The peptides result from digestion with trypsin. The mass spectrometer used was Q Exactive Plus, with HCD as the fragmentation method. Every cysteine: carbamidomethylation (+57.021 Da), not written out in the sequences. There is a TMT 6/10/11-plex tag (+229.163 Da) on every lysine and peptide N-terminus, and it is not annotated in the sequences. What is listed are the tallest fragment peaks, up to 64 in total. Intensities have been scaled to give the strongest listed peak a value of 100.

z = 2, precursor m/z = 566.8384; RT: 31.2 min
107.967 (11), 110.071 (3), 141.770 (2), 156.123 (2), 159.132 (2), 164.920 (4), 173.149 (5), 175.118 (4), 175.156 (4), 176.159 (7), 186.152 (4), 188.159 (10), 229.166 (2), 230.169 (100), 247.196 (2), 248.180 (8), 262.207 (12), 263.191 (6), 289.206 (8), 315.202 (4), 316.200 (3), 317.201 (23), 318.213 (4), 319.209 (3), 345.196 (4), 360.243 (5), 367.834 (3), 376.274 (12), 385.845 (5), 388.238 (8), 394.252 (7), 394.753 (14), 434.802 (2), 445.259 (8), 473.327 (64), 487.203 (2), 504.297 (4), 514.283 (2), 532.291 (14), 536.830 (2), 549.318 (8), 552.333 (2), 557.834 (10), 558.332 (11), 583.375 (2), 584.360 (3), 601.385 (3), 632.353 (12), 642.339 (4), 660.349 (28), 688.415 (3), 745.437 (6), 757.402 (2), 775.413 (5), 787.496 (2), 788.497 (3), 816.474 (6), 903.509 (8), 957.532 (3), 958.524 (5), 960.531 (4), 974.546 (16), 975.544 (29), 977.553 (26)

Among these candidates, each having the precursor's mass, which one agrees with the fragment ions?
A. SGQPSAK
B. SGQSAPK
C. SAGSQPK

SAGSQPK, choice C. Series b and y, matched ions: 5 for A, 7 for B and 12 for C.

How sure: 0.99
Fragment assignments: [(230.17, "cleaved tag"), (289.21, "a1"), (317.20, "b1"), (360.24, "a2"), (376.27, "y1"), (388.24, "b2"), (445.26, "b3"), (473.33, "y2"), (504.30, "a4"), (514.28, "b4-H2O"), (532.29, "b4"), (557.83, "precursor-H2O²⁺"), (558.33, "precursor-H2O²⁺ M+1"), (583.38, "y3-H2O"), (584.36, "y3-NH3"), (601.39, "y3"), (632.35, "a5"), (642.34, "b5-H2O"), (660.35, "b5"), (688.42, "y4"), (745.44, "y5"), (757.40, "b6"), (816.47, "y6")]